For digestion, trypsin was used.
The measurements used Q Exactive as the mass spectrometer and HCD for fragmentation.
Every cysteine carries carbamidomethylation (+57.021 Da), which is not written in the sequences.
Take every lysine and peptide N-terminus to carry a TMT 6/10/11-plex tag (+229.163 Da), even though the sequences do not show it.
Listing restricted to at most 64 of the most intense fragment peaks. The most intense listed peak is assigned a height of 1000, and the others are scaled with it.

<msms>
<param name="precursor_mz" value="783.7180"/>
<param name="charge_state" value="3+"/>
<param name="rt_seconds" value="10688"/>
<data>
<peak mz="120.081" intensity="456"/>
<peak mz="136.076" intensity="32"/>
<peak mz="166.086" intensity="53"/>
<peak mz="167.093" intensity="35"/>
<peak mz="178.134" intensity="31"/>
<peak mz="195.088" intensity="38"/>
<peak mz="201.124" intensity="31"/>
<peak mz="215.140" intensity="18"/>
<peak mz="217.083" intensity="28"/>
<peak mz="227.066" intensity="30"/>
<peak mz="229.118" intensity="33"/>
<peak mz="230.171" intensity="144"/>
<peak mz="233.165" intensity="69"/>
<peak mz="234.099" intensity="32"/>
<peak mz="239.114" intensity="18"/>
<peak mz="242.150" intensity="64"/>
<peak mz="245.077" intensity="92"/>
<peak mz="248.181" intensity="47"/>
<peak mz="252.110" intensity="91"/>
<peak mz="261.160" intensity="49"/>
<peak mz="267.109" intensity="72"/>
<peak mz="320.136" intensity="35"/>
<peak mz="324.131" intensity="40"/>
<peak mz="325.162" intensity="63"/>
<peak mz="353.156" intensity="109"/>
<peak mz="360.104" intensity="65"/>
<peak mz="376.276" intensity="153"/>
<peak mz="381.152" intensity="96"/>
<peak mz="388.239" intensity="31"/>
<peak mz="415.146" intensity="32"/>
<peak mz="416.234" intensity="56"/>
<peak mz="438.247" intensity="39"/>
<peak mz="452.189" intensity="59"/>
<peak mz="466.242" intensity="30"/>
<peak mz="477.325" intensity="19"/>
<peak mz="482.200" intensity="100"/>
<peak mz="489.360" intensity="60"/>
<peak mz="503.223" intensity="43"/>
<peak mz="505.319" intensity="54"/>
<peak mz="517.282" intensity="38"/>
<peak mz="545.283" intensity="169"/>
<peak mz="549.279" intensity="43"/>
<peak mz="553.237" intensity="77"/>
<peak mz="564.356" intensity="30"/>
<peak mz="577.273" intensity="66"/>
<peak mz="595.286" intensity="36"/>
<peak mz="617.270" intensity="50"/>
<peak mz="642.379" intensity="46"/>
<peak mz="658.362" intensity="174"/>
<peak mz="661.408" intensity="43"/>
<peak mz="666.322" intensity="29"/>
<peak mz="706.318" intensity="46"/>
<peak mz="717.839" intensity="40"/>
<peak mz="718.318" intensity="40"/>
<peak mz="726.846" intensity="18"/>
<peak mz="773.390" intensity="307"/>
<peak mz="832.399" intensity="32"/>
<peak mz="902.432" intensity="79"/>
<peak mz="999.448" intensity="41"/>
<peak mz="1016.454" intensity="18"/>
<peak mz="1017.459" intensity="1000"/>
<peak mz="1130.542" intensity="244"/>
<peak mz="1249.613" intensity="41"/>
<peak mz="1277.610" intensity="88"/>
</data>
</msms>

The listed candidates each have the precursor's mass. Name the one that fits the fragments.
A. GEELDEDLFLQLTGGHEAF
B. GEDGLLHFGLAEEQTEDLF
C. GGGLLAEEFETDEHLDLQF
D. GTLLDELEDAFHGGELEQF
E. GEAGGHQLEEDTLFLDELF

Option A. The number of matched b and y ions is 12 for A, 2 for B, 2 for C, 2 for D and 2 for E.

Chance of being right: 99%
Matched peaks: 166.09 (y1); 503.22 (y4); 617.27 (y6); 718.32 (y7); 416.23 (b2); 545.28 (b3); 658.36 (b4); 773.39 (b5); 902.43 (b6); 1017.46 (b7); 1130.54 (b8); 1277.61 (b9); 999.45 (b7-H2O); 388.24 (a2); 517.28 (a3); 1249.61 (a9); 167.09 (internal GH-CO); 195.09 (internal GH); 201.12 (internal LD-CO); 215.14 (internal LT); 217.08 (internal DE-CO); 227.07 (internal DE-H2O); 229.12 (internal LD); 233.17 (internal LF-CO); 239.11 (internal HE-CO); 242.15 (internal LQ); 245.08 (internal DE); 252.11 (internal GGH); 261.16 (internal LF); 267.11 (internal HE); 324.13 (internal GHE); 353.16 (internal TGGH); 360.10 (internal DED); 381.15 (internal GGHE); 120.08 (imm. F); 230.17 (whole tag)